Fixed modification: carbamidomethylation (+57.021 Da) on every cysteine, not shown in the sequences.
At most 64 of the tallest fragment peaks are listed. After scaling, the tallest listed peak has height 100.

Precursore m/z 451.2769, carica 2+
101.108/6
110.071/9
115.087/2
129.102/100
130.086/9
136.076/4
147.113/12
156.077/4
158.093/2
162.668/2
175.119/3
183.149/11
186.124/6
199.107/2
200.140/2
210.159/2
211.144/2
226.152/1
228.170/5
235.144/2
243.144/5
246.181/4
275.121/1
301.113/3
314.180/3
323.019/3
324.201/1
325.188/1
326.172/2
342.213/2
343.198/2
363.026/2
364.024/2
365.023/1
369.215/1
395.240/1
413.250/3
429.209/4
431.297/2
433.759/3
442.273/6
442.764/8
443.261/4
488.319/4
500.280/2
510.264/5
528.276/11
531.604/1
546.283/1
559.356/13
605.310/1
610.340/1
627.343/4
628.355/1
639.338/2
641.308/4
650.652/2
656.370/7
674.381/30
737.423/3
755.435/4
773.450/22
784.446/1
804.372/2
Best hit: KVDAGGKVK - 99%
Modified residues: none
Chemical formula: C39H72N12O12
Monoisotopic mass: 900.5393 Da
Precursor mass error: -0.0 ppm
Matched intensity: 77%
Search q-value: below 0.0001
Organism: Homo sapiens
Measured neutral mass: 900.539 Da
Residues the ladder does not order: none
What each peak is: y1 = 147.113, y2 = 246.181, y4 = 431.297, y5 = 488.319, y6 = 559.356, y7 = 674.381, y8 = 773.450, b2 = 228.170, b3 = 343.198, b6 = 528.276, b7 = 656.370, b8 = 755.435, y1-18 = 129.102, y1-17 = 130.086, b2-18 = 210.159, b2-17 = 211.144, b3-18 = 325.188, b3-17 = 326.172, b4-17^2 = 199.107, b6-18 = 510.264, b7-17 = 639.338, b8-18 = 737.423, b8-18^2 = 369.215, a1 = 101.108, a6 = 500.280, precursor-18^2 = 442.273, precursor-17^2 = 442.764, internal GK = 186.124, internal GGK = 243.144, internal DAGG = 301.113, internal AGGK = 314.180, internal GGKV = 342.213

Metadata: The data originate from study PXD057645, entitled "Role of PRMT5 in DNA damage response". organism=Homo sapiens. Recorded for this sample: treatment: untreated. Proteolysis was carried out with trypsin. Fragment spectra were generated by HCD and measured on Orbitrap Exploris 240.